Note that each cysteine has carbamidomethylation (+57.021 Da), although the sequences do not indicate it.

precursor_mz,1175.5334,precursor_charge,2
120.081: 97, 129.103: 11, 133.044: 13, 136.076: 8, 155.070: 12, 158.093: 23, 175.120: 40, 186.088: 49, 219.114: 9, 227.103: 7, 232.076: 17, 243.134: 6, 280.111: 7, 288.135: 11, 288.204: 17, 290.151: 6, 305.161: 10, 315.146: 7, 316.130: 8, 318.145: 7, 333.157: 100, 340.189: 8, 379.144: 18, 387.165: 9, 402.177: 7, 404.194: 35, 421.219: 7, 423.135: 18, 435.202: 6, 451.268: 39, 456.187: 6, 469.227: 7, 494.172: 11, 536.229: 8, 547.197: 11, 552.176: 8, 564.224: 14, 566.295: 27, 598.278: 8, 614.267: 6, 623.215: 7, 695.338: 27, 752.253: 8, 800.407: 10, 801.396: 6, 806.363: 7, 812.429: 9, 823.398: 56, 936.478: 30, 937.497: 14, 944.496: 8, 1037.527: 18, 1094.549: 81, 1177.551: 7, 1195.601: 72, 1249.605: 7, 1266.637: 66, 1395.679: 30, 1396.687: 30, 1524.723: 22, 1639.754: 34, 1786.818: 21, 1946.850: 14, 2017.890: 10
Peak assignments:
- 175.120: y1
- 288.204: y2
- 451.268: y3
- 566.295: y4
- 695.338: y5
- 823.398: y6
- 936.478: y7
- 1037.527: y8
- 1094.549: y9
- 1195.601: y10
- 1266.637: y11
- 1395.679: y12
- 1524.723: y13
- 1639.754: y14
- 1786.818: y15
- 1946.850: y16
- 2017.890: y17
- 186.088: b2
- 333.157: b3
- 404.194: b4
- 564.224: b5
- 806.363: y6-17
- 1249.605: y11-17
- 315.146: b3-18
- 316.130: b3-17
- 387.165: b4-17
- 547.197: b5-17
- 158.093: a2
- 305.161: a3
- 536.229: a5
- 219.114: int AF
- 232.076: int AC
- 290.151: int AFA
- 379.144: int FAC
- 423.135: int CFD
- 494.172: int ACFD
- 552.176: int CFDE
- 120.081: F immonium
- 133.044: C(cam) immonium
- 136.076: Y immonium
- 1396.687: y12+i
Shortlist:
1) NAFACFDEEATGTIQEDYLR (prob. 90%)
Chemical formula: C101H148N26O37S
Monoisotopic mass: 2349.0219 Da
Mass error: +12.9 ppm
Share of listed intensity explained: 86%
Bonds covered: 18 of 19
Precursor neutral mass: 2349.052 Da
Stretches of unproven order: N1-A2

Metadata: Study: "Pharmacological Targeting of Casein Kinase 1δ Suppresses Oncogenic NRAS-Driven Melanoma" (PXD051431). The sample originates from Homo sapiens. Protein digestion was performed with trypsin. MS instrument: Q Exactive | fragmentation: HCD.